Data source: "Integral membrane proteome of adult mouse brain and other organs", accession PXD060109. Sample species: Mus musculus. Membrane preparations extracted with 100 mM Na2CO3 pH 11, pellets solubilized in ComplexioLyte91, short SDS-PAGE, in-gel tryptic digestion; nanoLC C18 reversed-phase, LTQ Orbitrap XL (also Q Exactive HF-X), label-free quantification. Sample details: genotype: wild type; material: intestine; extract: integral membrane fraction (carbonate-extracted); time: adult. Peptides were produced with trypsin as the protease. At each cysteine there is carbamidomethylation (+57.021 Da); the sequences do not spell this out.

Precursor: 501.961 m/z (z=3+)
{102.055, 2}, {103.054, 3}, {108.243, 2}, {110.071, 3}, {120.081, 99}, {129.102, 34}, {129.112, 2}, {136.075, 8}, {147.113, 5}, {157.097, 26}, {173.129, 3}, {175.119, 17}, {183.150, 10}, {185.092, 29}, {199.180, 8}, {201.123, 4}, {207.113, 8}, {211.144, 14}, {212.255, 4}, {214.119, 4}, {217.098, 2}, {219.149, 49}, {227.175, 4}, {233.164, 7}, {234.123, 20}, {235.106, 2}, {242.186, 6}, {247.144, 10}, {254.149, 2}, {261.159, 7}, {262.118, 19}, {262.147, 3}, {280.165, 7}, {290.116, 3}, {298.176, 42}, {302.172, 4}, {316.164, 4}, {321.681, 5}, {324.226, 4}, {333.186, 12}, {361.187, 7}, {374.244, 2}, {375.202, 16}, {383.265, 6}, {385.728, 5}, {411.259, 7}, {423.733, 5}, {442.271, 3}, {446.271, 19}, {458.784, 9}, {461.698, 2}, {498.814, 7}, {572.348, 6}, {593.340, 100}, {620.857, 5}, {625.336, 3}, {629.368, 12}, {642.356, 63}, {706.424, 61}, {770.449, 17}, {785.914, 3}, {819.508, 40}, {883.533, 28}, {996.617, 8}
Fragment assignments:
- y1 +R, 175.119
- y5, 642.356
- y5^2+, 321.681
- y6 +K, 770.449
- y6^2+, 385.728
- y7 +L, 883.533
- y7^2+, 442.271
- y8 +I, 996.617
- y8^2+, 498.814
- y9^2+ +F, 572.348
- y10^2+ +N, 629.368
- b2 +FV, 247.144
- b3 +N, 361.187
- y5-NH3, 625.336
- y10-NH3^2+, 620.857
- a2, 219.149
- internal-FIL, 374.244
- internal-NFI, 375.202
- immonium E, 102.055
- immonium F, 120.081
- immonium R, 129.112
Best match: FVNFILKPQLER - 99%
Calculated monoisotopic mass: 1502.8609 Da
Bond coverage: 7 of 11
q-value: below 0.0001
Order not fixed by the main ion series: F1-V2, P8-E11
Looks chimeric with: SPLIFLASR (2+, m/z 502.30): b2 185.092, b3 298.176, y3 333.186, b4 411.259, y4 446.271, y5 593.340, y6 706.424, y7 819.508